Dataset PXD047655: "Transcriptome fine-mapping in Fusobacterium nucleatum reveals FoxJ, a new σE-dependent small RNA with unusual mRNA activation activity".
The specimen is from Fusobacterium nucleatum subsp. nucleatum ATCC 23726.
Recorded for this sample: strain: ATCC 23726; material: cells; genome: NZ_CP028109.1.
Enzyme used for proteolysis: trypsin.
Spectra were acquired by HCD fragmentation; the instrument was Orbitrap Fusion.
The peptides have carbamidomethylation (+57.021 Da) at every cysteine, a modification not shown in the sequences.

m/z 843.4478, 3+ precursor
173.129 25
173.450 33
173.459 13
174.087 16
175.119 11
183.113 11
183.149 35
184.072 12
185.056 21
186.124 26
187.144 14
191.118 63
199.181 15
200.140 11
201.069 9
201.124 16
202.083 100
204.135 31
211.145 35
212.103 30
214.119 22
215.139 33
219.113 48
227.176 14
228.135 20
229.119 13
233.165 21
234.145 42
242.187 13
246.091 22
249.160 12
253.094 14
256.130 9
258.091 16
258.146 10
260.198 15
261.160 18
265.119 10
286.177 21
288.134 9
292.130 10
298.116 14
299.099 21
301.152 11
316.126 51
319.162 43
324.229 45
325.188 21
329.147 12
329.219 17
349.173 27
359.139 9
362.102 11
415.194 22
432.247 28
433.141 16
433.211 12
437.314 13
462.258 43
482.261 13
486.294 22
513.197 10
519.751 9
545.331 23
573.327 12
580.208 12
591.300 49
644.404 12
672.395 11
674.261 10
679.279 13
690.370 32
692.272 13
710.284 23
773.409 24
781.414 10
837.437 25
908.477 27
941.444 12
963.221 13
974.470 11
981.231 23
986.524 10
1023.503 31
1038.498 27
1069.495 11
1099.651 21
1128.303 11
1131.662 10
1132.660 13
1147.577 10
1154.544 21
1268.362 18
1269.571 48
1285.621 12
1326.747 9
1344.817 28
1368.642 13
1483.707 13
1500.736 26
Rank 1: AFMNPILLKPNSDNNSQVIIN(deam)GK
Estimated probability: 90%
Order not fixed by the main ion series: A1-F2, M3-K9, P10-Q17, G22-K23
Matched peaks: y2-H2O 186.124, a2 191.118, y2 204.135, b2 219.113, y3-H2O 301.152, y3 319.162, y4 432.247, y5 545.331, y6 644.404, precursor-H2O 3+ 837.437, y14-NH3 1483.707, y14 1500.736